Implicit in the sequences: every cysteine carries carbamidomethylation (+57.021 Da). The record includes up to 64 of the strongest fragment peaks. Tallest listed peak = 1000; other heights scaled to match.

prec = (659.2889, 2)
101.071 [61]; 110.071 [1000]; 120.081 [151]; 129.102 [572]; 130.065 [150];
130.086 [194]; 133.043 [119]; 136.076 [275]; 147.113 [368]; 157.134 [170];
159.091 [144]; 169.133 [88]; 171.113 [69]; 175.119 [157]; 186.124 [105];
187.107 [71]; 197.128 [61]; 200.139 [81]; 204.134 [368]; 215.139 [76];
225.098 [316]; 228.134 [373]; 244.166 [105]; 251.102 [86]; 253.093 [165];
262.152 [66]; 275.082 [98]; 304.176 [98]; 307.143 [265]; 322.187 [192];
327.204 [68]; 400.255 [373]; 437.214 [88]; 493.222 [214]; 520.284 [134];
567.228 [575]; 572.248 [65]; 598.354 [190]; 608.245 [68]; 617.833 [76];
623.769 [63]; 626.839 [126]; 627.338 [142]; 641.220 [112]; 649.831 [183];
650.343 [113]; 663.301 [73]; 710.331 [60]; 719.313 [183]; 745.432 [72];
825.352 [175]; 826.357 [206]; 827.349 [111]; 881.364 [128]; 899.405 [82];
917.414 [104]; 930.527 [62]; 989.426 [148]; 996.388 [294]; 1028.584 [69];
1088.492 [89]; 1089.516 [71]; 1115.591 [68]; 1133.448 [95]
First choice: ALHDCIDWCK (99%)
Theoretical neutral mass: 1316.5642 Da; Precursor mass error: -0.7 ppm; Intensity explained: 46%; Bonds covered: 8 of 9; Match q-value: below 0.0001; Neutral mass: 1316.563 Da
Interpreted peaks:
110.071 imm. H
567.228 y8++
129.102 y1-H2O
147.113 y1
996.388 y7
307.143 y2
493.222 y3
130.086 y1-NH3
322.187 b3
825.352 b7
157.134 a2
159.091 imm. W
881.364 y6
133.043 imm. C(cam)
304.176 b3-H2O
1133.448 y8
437.214 b4
608.245 y4
623.769 y9++
710.331 b6
Likely interfering peptide: HSSM[Oxidation]LFPTPVGK/2 at m/z 658.83, with y2 204.134, b2 225.098, y4 400.255, b5 572.248, y6 598.354, b6 719.313, b8 917.414

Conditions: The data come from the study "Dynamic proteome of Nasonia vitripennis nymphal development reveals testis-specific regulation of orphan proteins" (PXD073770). The sample is from Nasonia vitripennis. The digest was prepared with trypsin. The mass spectrometer was Q Exactive HF.